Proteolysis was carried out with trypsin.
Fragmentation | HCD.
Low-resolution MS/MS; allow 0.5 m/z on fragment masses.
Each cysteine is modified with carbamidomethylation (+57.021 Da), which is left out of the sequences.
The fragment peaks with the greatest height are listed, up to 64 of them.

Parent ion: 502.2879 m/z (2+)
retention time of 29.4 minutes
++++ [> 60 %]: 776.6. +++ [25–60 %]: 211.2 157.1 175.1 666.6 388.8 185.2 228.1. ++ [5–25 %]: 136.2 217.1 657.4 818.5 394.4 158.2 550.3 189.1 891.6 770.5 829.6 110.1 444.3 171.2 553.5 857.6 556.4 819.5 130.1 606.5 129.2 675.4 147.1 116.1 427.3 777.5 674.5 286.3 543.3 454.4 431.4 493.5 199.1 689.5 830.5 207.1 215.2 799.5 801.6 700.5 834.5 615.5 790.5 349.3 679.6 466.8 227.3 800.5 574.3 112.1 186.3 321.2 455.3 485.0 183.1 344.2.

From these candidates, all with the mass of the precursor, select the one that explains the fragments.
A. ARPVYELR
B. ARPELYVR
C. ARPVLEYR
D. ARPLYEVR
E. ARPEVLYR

Choice E (ARPEVLYR).

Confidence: confident, 99%
Annotated peaks:
imm Y	136.2
y1-H2O+	157.1
y1+	175.1
b2-NH3+	211.2
b2+	228.1
y2-NH3+	321.2
y6++	388.8
b4+	454.4
precursor-H2O++	493.5
y4+	550.3
b5+	553.5
b6+	666.6
y5+	679.6
y6+	776.6
y6+ M+1	777.5
b7+	829.6
b7+ M+1	830.5